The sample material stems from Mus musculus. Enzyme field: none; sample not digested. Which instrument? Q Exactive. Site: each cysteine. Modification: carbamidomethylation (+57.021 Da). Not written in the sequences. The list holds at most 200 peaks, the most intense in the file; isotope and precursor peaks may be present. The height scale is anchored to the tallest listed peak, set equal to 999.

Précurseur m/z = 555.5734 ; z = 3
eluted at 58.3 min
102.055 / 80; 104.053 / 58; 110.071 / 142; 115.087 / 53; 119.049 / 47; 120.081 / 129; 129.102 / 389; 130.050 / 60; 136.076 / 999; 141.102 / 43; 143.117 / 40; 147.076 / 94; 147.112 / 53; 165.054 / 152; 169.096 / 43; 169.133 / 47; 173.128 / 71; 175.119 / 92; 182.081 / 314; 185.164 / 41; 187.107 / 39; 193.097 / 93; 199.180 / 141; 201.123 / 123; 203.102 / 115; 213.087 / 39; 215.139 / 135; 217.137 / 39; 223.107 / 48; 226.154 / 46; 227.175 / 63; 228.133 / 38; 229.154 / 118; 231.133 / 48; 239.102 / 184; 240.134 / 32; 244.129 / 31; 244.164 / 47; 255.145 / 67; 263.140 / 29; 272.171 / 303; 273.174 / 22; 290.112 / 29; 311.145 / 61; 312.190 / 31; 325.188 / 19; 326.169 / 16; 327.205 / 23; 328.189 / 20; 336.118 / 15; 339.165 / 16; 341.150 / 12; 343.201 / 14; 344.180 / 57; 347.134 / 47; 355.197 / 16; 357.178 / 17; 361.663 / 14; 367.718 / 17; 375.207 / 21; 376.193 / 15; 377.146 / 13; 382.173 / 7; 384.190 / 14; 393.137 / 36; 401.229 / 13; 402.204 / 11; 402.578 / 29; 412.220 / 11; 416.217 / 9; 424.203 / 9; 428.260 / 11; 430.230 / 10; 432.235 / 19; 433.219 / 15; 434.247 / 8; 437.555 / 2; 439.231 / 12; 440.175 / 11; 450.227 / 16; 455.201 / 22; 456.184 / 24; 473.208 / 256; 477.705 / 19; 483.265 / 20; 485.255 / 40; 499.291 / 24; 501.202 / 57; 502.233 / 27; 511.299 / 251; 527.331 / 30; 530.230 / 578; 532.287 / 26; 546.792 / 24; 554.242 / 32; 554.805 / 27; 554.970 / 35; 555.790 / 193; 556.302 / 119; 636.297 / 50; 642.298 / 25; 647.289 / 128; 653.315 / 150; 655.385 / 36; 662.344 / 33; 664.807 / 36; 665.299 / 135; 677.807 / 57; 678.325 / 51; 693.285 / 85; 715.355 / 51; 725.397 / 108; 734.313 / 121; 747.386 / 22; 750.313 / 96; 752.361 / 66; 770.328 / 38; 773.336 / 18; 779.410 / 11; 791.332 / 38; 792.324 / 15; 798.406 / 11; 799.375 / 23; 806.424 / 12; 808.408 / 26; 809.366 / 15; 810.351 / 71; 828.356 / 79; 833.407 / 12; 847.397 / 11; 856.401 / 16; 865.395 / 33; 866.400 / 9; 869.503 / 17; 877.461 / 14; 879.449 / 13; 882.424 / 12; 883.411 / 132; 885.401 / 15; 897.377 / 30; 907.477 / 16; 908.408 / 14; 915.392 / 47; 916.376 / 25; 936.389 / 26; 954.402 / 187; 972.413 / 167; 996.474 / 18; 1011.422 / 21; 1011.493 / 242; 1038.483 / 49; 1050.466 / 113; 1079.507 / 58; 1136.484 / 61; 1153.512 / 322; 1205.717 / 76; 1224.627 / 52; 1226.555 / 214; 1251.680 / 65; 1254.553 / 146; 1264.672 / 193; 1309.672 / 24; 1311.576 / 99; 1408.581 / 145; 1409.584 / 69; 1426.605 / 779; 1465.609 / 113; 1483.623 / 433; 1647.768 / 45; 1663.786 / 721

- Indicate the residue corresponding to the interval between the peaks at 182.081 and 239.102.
  A residue mass of 57.021, that of glycine (G), matches the observed gap of 57.021.

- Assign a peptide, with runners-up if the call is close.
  {"RGGSDGYGSGRGFGDGY": "99%"}

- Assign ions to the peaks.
  m/z 182.081: y1+ +Y
m/z 239.102: y2+ +G
m/z 828.356: y8+
m/z 915.392: y9+ +S
m/z 972.413: y10+ +G
m/z 473.208: b5+
m/z 530.230: b6+ +G
m/z 750.313: b8+ +YG
m/z 1050.466: b11+ +SGR
m/z 1254.553: b13+ +GF
m/z 1311.576: b14+ +G
m/z 1426.605: b15+ +D
m/z 1483.623: b16+ +G
m/z 336.118: y3-H2O+
m/z 393.137: y4-H2O+
m/z 810.351: y8-H2O+
m/z 897.377: y9-H2O+
m/z 954.402: y10-H2O+
m/z 477.705: y10-H2O++
m/z 455.201: b5-H2O+
m/z 456.184: b5-NH3+
m/z 647.289: b14-H2O++
m/z 1408.581: b15-H2O+
m/z 1465.609: b16-H2O+
m/z 502.233: a6+
m/z 1226.555: a13+
m/z 377.146: GFGD internal
m/z 120.081: F immonium
m/z 136.076: Y immonium
m/z 1409.584: b15-H2O+ isotope
Probable second peptide in the scan: RMLHDNRDDPAAPR (3+, m/z 555.27): y1+ 175.119, y2+ 272.171, b3+ 401.229, y5+ 511.299, b5+ 653.315, y9+ 1011.493, b8+ 1038.483, b9+ 1153.512